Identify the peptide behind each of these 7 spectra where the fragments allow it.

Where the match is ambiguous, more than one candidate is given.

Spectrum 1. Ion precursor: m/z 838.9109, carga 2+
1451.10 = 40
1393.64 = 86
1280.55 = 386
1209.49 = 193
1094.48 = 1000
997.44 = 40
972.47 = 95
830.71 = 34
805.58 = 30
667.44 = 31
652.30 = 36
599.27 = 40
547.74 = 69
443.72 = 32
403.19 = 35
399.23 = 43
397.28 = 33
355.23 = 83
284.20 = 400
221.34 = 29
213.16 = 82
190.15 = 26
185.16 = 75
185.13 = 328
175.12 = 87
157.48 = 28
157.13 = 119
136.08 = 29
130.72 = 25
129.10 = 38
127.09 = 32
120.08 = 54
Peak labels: 136.08 -> immonium Y; 157.13 -> a2; 175.12 -> y1; 185.13 -> b2; 185.16 -> int. IV-CO; 213.16 -> int. IV; 284.20 -> b3; 397.28 -> b4; 399.23 -> int. VLAD; 547.74 -> y9^2; 652.30 -> y5; 997.44 -> y8; 1094.48 -> y9; 1209.49 -> y10; 1280.55 -> y11; 1393.64 -> y12
Likeliest peptide: AIVLADPSEENAYER
Match confidence: 99%
Monoisotopic mass: 1675.8053 Da
Observed mass: 1675.807 Da

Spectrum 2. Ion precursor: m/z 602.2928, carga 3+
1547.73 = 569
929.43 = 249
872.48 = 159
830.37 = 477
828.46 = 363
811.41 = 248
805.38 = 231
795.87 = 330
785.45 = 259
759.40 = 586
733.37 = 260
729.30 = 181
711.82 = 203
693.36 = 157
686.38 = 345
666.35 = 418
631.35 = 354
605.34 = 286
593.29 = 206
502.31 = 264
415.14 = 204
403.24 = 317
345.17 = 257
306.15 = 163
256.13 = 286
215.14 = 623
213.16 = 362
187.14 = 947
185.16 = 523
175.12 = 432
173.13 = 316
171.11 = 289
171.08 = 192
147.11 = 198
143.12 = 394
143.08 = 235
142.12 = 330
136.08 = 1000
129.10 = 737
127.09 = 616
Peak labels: 136.08 -> immonium Y; 175.12 -> y1; 187.14 -> a2; 215.14 -> b2; 403.24 -> y3; 502.31 -> y4; 631.35 -> y5; 711.82 -> y11^2; 795.87 -> y13^2
Likeliest peptide: ITPAHDFNDYEVGK[Carbamyl]R
Match confidence: 40%
Other contenders: another sequence or form - 60%
Observed mass: 1803.857 Da

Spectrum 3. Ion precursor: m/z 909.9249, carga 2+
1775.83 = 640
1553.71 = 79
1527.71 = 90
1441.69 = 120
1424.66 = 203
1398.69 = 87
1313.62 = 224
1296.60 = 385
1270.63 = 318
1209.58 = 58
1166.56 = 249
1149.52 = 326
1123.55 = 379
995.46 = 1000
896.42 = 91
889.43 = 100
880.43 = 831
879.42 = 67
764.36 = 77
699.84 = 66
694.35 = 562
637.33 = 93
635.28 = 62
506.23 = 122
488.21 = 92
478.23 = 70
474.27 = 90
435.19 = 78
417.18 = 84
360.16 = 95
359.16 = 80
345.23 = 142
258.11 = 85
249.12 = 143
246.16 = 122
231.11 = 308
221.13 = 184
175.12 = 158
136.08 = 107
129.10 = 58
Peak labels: 136.08 -> immonium Y; 175.12 -> y1; 221.13 -> a2; 231.11 -> b2-H2O; 246.16 -> y2; 249.12 -> b2; 258.11 -> int. EGA; 345.23 -> y3; 360.16 -> b3-H2O; 417.18 -> b4-H2O; 435.19 -> b4; 474.27 -> y4; 478.23 -> a5; 488.21 -> b5-H2O; 506.23 -> b5; 635.28 -> b6-H2O; 637.33 -> y5; 694.35 -> y6; 880.43 -> y7; 995.46 -> y8; 1149.52 -> y9-NH3; 1166.56 -> y9; 1296.60 -> y10-NH3; 1313.62 -> y10; 1424.66 -> y12-NH3; 1441.69 -> y12; 1553.71 -> y13-NH3
Likeliest peptide: FTEGAFK[Carbamyl]DWGYEVAR
Match confidence: 90%
Monoisotopic mass: 1817.8373 Da
Observed mass: 1817.835 Da

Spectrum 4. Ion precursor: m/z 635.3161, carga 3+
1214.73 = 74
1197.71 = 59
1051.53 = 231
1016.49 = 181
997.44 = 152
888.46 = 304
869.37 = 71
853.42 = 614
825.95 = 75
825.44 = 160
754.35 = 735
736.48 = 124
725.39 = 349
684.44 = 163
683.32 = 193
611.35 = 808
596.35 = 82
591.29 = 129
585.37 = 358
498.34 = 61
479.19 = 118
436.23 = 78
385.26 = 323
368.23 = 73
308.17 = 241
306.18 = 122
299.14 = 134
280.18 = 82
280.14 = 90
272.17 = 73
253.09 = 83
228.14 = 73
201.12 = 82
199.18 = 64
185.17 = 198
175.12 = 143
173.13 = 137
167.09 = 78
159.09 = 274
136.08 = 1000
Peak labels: 136.08 -> immonium Y; 167.09 -> a1; 175.12 -> y1; 280.18 -> a2; 306.18 -> y5^2; 308.17 -> b2; 368.23 -> y3-NH3; 385.26 -> y3; 611.35 -> y5; 683.32 -> b5; 725.39 -> y6; 754.35 -> b6; 853.42 -> b7; 888.46 -> y7; 1016.49 -> b8; 1051.53 -> y8
Likeliest peptide: H[Carbamidomethyl]LPDYAVYYNPEPLR
Match confidence: 65%
Other contenders: [Carbamidomethyl]-HLPDYAVYYNPEPLR - 10%; another sequence or form - 25%
Observed mass: 1902.926 Da

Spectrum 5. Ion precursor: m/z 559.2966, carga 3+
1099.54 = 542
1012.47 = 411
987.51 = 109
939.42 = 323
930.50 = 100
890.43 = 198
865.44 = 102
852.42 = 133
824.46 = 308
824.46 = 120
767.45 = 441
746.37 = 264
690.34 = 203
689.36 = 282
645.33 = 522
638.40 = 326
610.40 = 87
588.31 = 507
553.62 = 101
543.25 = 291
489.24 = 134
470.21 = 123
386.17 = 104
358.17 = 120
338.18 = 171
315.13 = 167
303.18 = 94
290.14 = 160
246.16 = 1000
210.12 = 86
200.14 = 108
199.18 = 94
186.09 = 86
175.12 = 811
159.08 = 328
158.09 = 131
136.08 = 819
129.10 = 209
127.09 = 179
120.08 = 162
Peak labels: 136.08 -> immonium Y; 158.09 -> y1-NH3; 159.08 -> int. SA; 175.12 -> y1; 199.18 -> a2; 303.18 -> y2; 315.13 -> int. E[Carbamidomethyl]Q; 489.24 -> y3; 553.62 -> precursor-NH3^3; 588.31 -> y4; 610.40 -> a6; 638.40 -> b6; 645.33 -> y5; 746.37 -> y6; 767.45 -> b7; 930.50 -> b8
Likeliest peptide: IIRPSAEYTGVE[Carbamidomethyl]QR
Match confidence: 60%
Other contenders: IIRPSAE[Carbamidomethyl]YTGVEQR - 30%
Observed mass: 1674.868 Da

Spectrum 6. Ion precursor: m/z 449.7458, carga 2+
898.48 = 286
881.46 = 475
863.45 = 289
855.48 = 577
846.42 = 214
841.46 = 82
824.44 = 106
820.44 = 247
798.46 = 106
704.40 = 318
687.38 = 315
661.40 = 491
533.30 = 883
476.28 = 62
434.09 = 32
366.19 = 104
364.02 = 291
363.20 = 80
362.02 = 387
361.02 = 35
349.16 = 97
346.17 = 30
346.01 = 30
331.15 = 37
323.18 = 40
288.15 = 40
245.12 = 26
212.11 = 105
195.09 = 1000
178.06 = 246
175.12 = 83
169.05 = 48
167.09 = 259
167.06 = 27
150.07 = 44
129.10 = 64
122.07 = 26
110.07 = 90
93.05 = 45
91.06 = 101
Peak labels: 110.07 -> immonium H; 167.09 -> a2; 175.12 -> y1; 195.09 -> b2; 245.12 -> y2-NH3; 346.17 -> y3-NH3; 349.16 -> b3-NH3; 363.20 -> y3; 366.19 -> b3; 476.28 -> y4; 533.30 -> y5; 687.38 -> y6-NH3; 704.40 -> y6; 824.44 -> y7-NH3; 841.46 -> y7; 898.48 -> precursor
Likeliest peptide: GHK[Carbamyl]GLTSR
Match confidence: 90%
Monoisotopic mass: 897.4781 Da
Observed mass: 897.477 Da

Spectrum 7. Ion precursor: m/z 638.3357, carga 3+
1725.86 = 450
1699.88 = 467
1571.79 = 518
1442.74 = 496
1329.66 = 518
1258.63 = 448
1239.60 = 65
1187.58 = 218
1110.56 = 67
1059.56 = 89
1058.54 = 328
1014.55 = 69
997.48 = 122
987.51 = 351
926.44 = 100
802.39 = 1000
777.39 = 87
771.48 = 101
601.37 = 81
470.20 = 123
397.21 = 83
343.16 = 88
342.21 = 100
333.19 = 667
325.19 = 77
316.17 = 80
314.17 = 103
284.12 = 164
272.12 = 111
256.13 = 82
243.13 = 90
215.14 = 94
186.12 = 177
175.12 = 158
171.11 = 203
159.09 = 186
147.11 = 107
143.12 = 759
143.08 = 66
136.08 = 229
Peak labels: 143.08 -> int. AA; 143.12 -> a2; 147.11 -> y1; 159.09 -> immonium W; 171.11 -> b2; 186.12 -> int. GK; 215.14 -> int. EL-CO; 243.13 -> int. EL; 272.12 -> int. AAE; 314.17 -> int. ELA; 316.17 -> y2-NH3; 325.19 -> b3-NH3; 333.19 -> y2; 342.21 -> b3; 343.16 -> int. AAEA; 470.20 -> int. PAWD; 777.39 -> y14-H2O^2; 802.39 -> y6; 987.51 -> y8; 1058.54 -> y9; 1187.58 -> y10; 1258.63 -> y11; 1329.66 -> y12; 1442.74 -> y13; 1571.79 -> y14; 1725.86 -> y15-NH3
Likeliest peptide: AVK[Carbamyl]ELAAEAGKPAWDWK
Match confidence: 90%
Monoisotopic mass: 1911.9843 Da
Observed mass: 1911.985 Da

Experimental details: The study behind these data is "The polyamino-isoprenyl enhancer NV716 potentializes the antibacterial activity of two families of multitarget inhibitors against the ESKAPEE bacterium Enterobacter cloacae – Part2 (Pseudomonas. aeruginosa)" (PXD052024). Organism of origin: Pseudomonas aeruginosa BWHPSA046. Target proteins of the cyclophostin/cyclipostin analog inhibitor probe CyC32yne were captured from a total lysate of Pseudomonas aeruginosa PAO1 by click-chemistry activity-based protein profiling. Probe-treated lysate was compared with a DMSO control lysate by label-free proteomics. Lysate (1 mg/mL) incubated with CyC32yne 200 µM or DMSO overnight; click reaction with desthiobiotin-PEG3-azide; acetone precipitation; streptavidin enrichment; in-gel trypsin digestion; nanoLC-MS/MS on Q Exactive Plus (HCD). The proteins had been digested by trypsin. Source instrument: Q Exactive Plus. The peak lists were processed by MaxQuant, which moves fragments of known charge to their 1+ m/z.